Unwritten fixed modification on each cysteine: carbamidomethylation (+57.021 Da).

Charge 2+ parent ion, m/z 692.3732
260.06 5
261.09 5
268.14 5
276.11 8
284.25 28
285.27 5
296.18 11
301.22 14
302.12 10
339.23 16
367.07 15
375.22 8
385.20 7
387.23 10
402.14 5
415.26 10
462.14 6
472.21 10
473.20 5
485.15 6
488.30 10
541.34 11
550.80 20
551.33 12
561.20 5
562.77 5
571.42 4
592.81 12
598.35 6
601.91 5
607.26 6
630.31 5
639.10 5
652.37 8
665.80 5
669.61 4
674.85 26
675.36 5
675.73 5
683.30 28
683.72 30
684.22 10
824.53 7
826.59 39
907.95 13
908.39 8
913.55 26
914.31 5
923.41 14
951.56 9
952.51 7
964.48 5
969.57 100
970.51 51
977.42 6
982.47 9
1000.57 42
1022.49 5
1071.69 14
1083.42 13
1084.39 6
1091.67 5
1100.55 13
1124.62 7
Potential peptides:
#1 IGIMPGYIHTPGK: 99%
Elemental formula: C64H102N16O16S | Mass error: -4.5 ppm | Share of listed intensity explained: 42% | Bond coverage: 5 of 12 | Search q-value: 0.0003 | Source protein: Succinate--CoA ligase [ADP-forming] subunit alpha, mitochondrial (AB1Y20_003995, A0AB34J7W1) | Residues: 144-156 | Organism: Prymnesium parvum | Observed mass: 1382.732 Da | Order not fixed by the main ion series: I1-I3, P5-Y7, I8-H9, P11-K13
Annotation: 284.25 -> b(3); 301.22 -> y(3); 385.20 -> y(4)-NH3; 387.23 -> a(4); 402.14 -> y(4); 415.26 -> b(4); 541.34 -> a(6); 550.80 -> y(10)++; 551.33 -> b(6)-H2O; 652.37 -> y(6); 683.72 -> precursor-H2O++; 951.56 -> y(9)-H2O; 964.48 -> b(9)-H2O; 969.57 -> y(9); 970.51 -> y(9) M+1; 982.47 -> b(9); 1100.55 -> y(10)

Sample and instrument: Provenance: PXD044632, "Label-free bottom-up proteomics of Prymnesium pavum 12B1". The sample analysed here came from Prymnesium parvum. The sample: strain: 12B1; material: lyophilized cell pellet; extract: tryptic peptides (urea/SDS lysate). Peptides were produced with trypsin as the protease. Mass spectrometer Orbitrap Fusion, fragmentation CID. MS2 resolution: low (0.5 m/z tolerance).